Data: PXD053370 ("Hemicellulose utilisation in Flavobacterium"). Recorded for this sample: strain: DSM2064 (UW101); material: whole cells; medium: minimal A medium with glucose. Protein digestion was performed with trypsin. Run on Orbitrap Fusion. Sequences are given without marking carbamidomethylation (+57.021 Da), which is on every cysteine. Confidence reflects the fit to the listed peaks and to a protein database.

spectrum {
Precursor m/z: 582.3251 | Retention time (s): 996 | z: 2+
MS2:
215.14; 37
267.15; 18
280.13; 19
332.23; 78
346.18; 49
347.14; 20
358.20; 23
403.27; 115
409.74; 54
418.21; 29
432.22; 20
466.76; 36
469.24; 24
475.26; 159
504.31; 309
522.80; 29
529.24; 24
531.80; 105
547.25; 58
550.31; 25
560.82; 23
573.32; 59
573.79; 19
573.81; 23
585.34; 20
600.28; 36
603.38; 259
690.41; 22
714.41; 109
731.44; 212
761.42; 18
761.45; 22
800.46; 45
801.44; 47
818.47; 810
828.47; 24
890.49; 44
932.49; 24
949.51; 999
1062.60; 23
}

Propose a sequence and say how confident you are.
TLMSQVTAGKK
How sure: 0.99

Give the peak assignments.
332.23 = y3 +GKK, 403.27 = y4 +A, 504.31 = y5 +T, 603.38 = y6 +V, 731.44 = y7 +Q, 818.47 = y8 +S, 409.74 = y8^2, 949.51 = y9 +M, 475.26 = y9^2, 1062.60 = y10 +L, 531.80 = y10^2, 215.14 = b2 +TL, 346.18 = b3 +M, 714.41 = y7-NH3, 800.46 = y8-H2O, 801.44 = y8-NH3, 932.49 = y9-NH3, 466.76 = y9-NH3^2, 522.80 = y10-H2O^2, 573.32 = precursor-H2O^2, 573.81 = precursor-NH3^2, 347.14 = MSQ internal

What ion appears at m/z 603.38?
mz=603.38; ion=y6; description=the last 6 residues (VTAGKK), charge 1+